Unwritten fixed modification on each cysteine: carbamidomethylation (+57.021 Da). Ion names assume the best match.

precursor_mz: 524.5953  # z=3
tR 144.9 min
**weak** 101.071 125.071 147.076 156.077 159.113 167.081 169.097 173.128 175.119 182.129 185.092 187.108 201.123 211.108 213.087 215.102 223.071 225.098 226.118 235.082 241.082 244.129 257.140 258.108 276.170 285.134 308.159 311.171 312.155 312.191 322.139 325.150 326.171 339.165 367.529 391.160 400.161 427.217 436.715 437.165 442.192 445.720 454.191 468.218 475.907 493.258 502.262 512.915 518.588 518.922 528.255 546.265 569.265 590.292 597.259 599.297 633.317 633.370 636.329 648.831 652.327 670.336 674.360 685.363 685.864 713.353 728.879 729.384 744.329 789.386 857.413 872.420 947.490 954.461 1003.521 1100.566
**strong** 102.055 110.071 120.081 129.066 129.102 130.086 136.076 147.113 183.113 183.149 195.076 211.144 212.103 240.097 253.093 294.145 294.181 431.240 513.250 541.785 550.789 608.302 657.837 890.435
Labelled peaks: y_1 = 147.11 | y_2 = 294.18 | y_3 = 431.24 | y_4 = 546.27 | y_5 = 674.36 | y_6 = 789.39 | y_7 = 890.44 | y_7(2+) = 445.72 | y_8 = 1003.52 | y_8(2+) = 502.26 | y_9 = 1100.57 | y_9(2+) = 550.79 | y_10(2+) = 608.30 | y_11(2+) = 657.84 | b_2 = 258.11 | y_1-18 = 129.10 | y_1-17 = 130.09 | y_2-18 = 276.17 | y_4-18 = 528.26 | y_7-18 = 872.42 | y_7-18(2+) = 436.72 | y_8-18(2+) = 493.26 | y_9-18(2+) = 541.79 | y_10-18(2+) = 599.30 | y_11-18(2+) = 648.83 | y_12-17(2+) = 713.35 | b_2-18 = 240.10 | b_2-17 = 241.08 | b_3-18 = 339.17 | b_4-18 = 454.19 | a_1 = 102.06 | p-18(3+) = 518.59 | p-17(3+) = 518.92 | int PL-28 = 183.15 | int DP-28 = 185.09 | int VD-28 = 187.11 | int PL = 211.14 | int DP = 213.09 | int VD = 215.10 | int DH-28 = 225.10 | int DK = 244.13 | int DH = 253.09 | int HF-28 = 257.14 | int HF = 285.13 | int VDP = 312.16 | int PLT = 312.19 | int DPL = 326.17 | int DHF = 400.16 | int DPLT = 427.22 | int PLTDKD = 670.34 | imm Q = 101.07 | imm H = 110.07 | imm F = 120.08
Leading candidate: EQVDPLTDKDHFK
Probability correct: 99%
Formula: C69H106N18O24; Calculated monoisotopic mass: 1570.7627 Da; Mass error: +0.8 ppm; Explained intensity: 69%; Backbone bonds with an ion: 11 of 12; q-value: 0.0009; Precursor neutral mass: 1570.764 Da

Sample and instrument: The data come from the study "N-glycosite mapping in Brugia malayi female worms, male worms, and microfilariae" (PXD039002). The sample originates from Brugia malayi. Sample details: material: whole worms; time: adult male; treatment: PNGase F deglycosylation in 18O water; extract: total tryptic peptides (no enrichment). The peptides come from proteins digested with trypsin. MS used: Q Exactive.